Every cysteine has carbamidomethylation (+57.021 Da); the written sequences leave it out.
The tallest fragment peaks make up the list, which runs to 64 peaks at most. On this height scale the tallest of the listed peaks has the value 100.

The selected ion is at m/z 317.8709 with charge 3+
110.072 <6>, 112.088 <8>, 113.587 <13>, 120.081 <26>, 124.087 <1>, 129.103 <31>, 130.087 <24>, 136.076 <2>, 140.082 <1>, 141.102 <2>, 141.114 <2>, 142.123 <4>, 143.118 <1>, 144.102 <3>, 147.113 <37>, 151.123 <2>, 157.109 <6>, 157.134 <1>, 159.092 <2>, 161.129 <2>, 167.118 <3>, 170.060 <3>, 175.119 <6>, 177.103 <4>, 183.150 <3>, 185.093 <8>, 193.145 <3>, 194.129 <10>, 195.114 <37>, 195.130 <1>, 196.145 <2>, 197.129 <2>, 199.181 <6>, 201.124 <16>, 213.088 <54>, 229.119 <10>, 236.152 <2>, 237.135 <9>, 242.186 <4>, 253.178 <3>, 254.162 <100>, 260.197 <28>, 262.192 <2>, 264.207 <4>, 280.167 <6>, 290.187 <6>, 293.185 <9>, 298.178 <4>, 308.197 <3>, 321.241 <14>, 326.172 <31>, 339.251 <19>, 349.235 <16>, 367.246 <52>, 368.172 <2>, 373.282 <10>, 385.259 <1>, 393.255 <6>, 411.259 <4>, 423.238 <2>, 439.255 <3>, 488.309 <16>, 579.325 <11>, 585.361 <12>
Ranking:
1. RPLPDILK | confident, 99%
Calculated monoisotopic mass: 950.5913 Da; Matched intensity: 72%; Bonds covered: 6 of 7; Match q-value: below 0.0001; Organism: Neurospora crassa; Precursor neutral mass: 950.591 Da; Order not fixed by the main ion series: R1-P2
Peaks accounted for:
110.072 <6> "?", 112.088 <8> "imm. R-NH3", 113.587 <13> "?", 120.081 <26> "?", 124.087 <1> "?", 129.103 <31> "y1-H2O", 130.087 <24> "y1-NH3", 136.076 <2> "?", 140.082 <1> "?", 141.102 <2> "?", 141.114 <2> "?", 142.123 <4> "?", 143.118 <1> "?", 144.102 <3> "?", 147.113 <37> "y1", 151.123 <2> "?", 157.109 <6> "?", 157.134 <1> "?", 159.092 <2> "?", 161.129 <2> "?", 167.118 <3> "?", 170.060 <3> "?", 175.119 <6> "b3-H2O^2+", 177.103 <4> "?", 183.150 <3> "?", 185.093 <8> "internal PD-CO", 193.145 <3> "?", 194.129 <10> "?", 195.114 <37> "?", 195.130 <1> "?", 196.145 <2> "?", 197.129 <2> "?", 199.181 <6> "?", 201.124 <16> "internal DI-CO", 213.088 <54> "internal PD", 229.119 <10> "internal DI", 236.152 <2> "b2-H2O", 237.135 <9> "b2-NH3", 242.186 <4> "y2-H2O", 253.178 <3> "?", 254.162 <100> "b2", 260.197 <28> "y2", 262.192 <2> "?", 264.207 <4> "?", 280.167 <6> "?", 290.187 <6> "?", 293.185 <9> "y5^2+", 298.178 <4> "?", 308.197 <3> "internal PLP", 321.241 <14> "?", 326.172 <31> "internal LPD", 339.251 <19> "a3", 349.235 <16> "b3-H2O", 367.246 <52> "b3", 368.172 <2> "?", 373.282 <10> "y3", 385.259 <1> "?", 393.255 <6> "?", 411.259 <4> "?", 423.238 <2> "?", 439.255 <3> "internal LPDI", 488.309 <16> "y4", 579.325 <11> "b5", 585.361 <12> "y5"

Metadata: The sample derives from Neurospora crassa. Recorded for this sample: strain: FGSC 2489; genotype: wild type; medium: Vogel's salts, pre-grown on 2% sucrose; treatment: cellobiose; dose: 0.5%; time: 2 minute. Peptides were generated by digestion with trypsin. The mass spectrometer was Q Exactive.